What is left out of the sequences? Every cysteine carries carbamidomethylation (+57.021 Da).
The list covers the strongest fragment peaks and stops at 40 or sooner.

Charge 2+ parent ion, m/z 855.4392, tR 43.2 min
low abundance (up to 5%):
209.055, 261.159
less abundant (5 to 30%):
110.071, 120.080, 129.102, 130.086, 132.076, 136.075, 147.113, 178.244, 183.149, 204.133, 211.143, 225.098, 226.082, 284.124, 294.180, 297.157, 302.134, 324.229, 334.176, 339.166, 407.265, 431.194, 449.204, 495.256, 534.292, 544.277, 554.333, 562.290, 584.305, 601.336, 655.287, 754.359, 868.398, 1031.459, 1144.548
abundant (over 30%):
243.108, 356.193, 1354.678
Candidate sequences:
1. NQIPIIYNVCNYAK: high
Mods: only the fixed ones; Formula: C77H120N20O22S; Calculated monoisotopic mass: 1708.8607 Da; Bonds covered: 9 of 13; Measured neutral mass: 1708.864 Da
Peak labels:
129.102 → y1-H2O
130.086 → y1-NH3
136.075 → immonium Y
147.113 → y1
183.149 → int IP-CO
211.143 → int IP
225.098 → b2-H2O
226.082 → b2-NH3
243.108 → b2
324.229 → int IPI
339.166 → b3-NH3
356.193 → b3
495.256 → y4
601.336 → int PIIYN
655.287 → y5
754.359 → y6
868.398 → y7
1031.459 → y8
1144.548 → y9
1354.678 → y11

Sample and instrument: Sampled organism(s): Prevotella intermedia ATCC 25611 = DSM 20706. Proteins were digested with trypsin. Mass spectrometer: Orbitrap Fusion Lumos.